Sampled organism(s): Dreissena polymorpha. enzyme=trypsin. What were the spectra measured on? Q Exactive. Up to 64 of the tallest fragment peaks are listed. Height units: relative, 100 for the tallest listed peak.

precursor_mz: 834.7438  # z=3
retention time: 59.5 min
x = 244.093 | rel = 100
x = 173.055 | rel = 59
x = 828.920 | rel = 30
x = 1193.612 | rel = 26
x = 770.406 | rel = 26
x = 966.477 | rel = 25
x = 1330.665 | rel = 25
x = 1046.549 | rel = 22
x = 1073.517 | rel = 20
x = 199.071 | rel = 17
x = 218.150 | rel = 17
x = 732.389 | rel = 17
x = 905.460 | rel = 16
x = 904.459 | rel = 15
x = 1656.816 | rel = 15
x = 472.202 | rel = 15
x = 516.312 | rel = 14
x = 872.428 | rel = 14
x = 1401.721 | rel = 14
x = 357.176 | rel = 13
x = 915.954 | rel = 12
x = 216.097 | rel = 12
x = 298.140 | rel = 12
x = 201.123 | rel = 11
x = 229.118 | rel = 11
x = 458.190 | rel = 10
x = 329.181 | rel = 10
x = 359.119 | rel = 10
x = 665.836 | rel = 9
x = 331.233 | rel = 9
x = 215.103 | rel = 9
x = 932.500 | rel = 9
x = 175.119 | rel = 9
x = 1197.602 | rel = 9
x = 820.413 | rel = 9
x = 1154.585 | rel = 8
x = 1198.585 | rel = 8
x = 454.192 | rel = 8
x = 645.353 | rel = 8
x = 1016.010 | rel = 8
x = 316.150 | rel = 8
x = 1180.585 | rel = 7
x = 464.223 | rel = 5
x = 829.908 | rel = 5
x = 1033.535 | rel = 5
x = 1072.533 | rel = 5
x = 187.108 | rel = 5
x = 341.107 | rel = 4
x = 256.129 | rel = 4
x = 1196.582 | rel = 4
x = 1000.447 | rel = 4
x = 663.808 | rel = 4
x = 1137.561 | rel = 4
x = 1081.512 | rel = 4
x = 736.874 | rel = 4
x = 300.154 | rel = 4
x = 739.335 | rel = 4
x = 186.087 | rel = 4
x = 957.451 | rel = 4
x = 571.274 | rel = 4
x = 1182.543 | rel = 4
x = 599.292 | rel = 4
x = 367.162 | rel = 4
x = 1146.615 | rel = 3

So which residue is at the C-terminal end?
K, that is, lysine.

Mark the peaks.
218.150 = y2, 331.233 = y3, 516.312 = y5, 645.353 = y6, 732.389 = y7, 932.500 = y9, 1046.549 = y10, 1193.612 = y11, 1330.665 = y12, 665.836 = y12 2+, 1401.721 = y13, 736.874 = y14 2+, 1656.816 = y16, 828.920 = y16 2+, 872.428 = y17 2+, 915.954 = y18 2+, 966.477 = y19 2+, 1016.010 = y20 2+, 1073.517 = y21 2+, 173.055 = b2, 244.093 = b3, 357.176 = b4, 472.202 = b5, 571.274 = b6, 201.123 = y2-NH3, 820.413 = y16-NH3 2+, 454.192 = b5-H2O, 216.097 = a3, 329.181 = a4, 186.087 = int(GQ), 187.108 = int(DV-CO), 215.103 = int(DV), 229.118 = int(ID), 256.129 = int(PSA), 298.140 = int(DVT-H2O), 300.154 = int(AID), 316.150 = int(DVT), 464.223 = int(PSAAH)

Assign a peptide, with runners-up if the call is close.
{"DGAIDVTSSPSAAHFNSLSEGQLAK": "confident"}

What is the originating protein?
Cytosol aminopeptidase (DPMN_167154, A0A9D4IYI9), residues 16 to 40.